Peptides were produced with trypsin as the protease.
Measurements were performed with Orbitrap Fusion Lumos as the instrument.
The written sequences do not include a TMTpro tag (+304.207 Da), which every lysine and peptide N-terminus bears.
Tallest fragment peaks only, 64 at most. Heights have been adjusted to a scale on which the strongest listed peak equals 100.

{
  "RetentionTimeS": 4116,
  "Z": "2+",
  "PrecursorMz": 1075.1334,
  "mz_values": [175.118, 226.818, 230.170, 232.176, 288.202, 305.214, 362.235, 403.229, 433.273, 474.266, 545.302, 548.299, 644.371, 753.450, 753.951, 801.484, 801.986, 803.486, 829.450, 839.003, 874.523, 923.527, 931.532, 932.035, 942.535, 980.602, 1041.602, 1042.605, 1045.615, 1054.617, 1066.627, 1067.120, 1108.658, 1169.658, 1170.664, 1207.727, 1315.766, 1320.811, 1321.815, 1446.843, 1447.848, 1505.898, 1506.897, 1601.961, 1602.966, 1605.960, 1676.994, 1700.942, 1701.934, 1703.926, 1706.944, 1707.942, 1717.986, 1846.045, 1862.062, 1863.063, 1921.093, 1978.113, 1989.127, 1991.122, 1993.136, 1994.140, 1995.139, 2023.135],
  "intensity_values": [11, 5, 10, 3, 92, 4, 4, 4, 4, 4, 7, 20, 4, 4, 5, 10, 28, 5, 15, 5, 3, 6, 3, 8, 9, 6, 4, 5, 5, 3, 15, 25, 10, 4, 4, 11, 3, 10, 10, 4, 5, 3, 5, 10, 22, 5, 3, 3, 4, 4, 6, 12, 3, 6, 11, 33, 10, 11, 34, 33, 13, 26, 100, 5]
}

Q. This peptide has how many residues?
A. 15 residues long.

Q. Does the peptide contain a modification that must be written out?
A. No reportable modification.

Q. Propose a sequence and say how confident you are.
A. {"GADKQVIGQVAADLR": "99%"}

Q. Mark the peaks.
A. y1 (175.118), y2 (288.202), whole tag (305.214), b1 (362.235), y3 (403.229), b2 (433.273), y4 (474.266), y5 (545.302), b3 (548.299), y6 (644.371), b9++ (753.450), b9++ isotope (753.951), y12++ (801.484), y8 (829.450), b13++ (931.532), y9 (942.535), b4 (980.602), y10 (1041.602), y10 isotope (1042.605), p-NH3++ (1066.627), p-NH3++ isotope (1067.120), b5 (1108.658), y11 (1169.658), y11 isotope (1170.664), b6 (1207.727), b7 (1320.811), b7 isotope (1321.815), b9 (1505.898), b9 isotope (1506.897), y12 (1601.961), b13 (1862.062)